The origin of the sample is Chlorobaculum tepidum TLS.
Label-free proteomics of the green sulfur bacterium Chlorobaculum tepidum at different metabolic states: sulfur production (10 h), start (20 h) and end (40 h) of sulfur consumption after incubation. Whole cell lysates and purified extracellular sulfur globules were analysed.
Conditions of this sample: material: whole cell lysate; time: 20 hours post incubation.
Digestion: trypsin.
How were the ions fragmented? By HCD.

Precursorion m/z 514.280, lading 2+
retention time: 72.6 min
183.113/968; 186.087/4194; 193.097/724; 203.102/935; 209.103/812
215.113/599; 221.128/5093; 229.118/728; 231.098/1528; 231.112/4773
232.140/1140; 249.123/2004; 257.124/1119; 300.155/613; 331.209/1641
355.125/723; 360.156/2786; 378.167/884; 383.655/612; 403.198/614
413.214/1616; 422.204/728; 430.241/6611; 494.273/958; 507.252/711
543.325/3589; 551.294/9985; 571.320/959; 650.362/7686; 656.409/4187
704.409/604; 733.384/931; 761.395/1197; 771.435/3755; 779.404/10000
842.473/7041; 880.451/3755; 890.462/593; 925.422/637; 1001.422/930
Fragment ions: 842.473 y8, 430.241 y4, 186.087 b2, 656.409 y6, 771.435 y7, 543.325 y5, 413.214 y4-NH3, 232.140 y2, 257.124 b3, 229.118 internal-DI, 355.125 b4-NH3, 300.155 internal-ADI, 215.113 y2-NH3
Top hit: GQADILPTGR (high, 99%)
Modified residues: none | Matched intensity: 36% | Cleavages seen: 6 of 9 | Protein's organism: Chlorobaculum tepidum | Precursor neutral mass: 1026.545 Da | Residues the ladder does not order: G1-Q2, P7-T8, G9-R10
Probably co-isolated: FTEVGYVGR, charge 2, m/z 514.26; its peaks: 249.123 b2, 331.209 y3, 378.167 b3, 494.273 y4, 551.294 y5, 650.362 y6, 779.404 y7, 880.451 y8